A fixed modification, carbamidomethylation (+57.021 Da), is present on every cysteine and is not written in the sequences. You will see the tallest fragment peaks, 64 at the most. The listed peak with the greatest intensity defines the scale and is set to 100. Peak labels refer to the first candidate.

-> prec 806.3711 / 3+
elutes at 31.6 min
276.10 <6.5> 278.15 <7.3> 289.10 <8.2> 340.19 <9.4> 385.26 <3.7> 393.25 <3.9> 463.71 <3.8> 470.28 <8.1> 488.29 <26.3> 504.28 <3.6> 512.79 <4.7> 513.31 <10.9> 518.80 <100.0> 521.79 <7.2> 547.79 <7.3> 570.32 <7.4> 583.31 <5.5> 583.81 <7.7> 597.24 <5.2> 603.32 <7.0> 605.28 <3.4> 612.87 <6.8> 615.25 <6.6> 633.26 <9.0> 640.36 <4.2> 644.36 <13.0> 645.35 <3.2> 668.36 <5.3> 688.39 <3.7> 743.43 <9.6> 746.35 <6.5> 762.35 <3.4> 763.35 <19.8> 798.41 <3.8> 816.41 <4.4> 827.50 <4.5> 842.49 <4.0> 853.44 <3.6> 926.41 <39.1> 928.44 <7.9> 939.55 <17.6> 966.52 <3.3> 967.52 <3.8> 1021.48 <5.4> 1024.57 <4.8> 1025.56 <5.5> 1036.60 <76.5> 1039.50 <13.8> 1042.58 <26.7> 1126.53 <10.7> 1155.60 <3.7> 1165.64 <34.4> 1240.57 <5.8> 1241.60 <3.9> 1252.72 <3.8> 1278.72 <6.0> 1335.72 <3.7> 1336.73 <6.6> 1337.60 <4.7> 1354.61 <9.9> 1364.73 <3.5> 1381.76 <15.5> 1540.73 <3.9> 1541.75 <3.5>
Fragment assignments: y2 = 278.15; y4 = 488.29; y5 = 603.32; y6 = 763.35; y7 = 926.41; y7++ = 463.71; y8 = 1039.50; y9 = 1126.53; y10 = 1240.57; y11 = 1354.61; y13 = 1540.73; b3 = 289.10; b7 = 633.26; b8 = 746.35; y4-H2O = 470.28; y11-NH3 = 1337.60; y13-NH3++ = 762.35
Candidates, best first: {"GCASTGVIMSVNNSLYCDPIMK": "99%"}
Modified residues: only the fixed ones
Calculated monoisotopic mass: 2416.0895 Da
Precursor mass error: +0.8 ppm
Intensity explained: 27%
Bond coverage: 13 of 21
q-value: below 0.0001
From protein: Cyclohexane-1-carbonyl-CoA dehydrogenase (MXAN_3797, Q1D5U4)
Order not shown by the fragments: G1-A3, S4-V7, S10-V11, P19-I20, M21-K22
Another precursor seems to contribute: LIKTELETNPIEPPVVMGAPLR (3+, m/z 806.45): y3 = 385.26; y5 = 513.31; y6 = 644.36; y7 = 743.43; y8 = 842.49; y9 = 939.55; y10 = 1036.60; b9 = 1042.58; y11 = 1165.64; b11 = 1252.72; y12 = 1278.72; b12 = 1381.76

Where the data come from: This one is from Myxococcus xanthus DK 1622. Sample conditions: strain: DK1622 background; material: cells. Proteins were cut into peptides with trypsin. These are HCD spectra acquired on Orbitrap Exploris 480.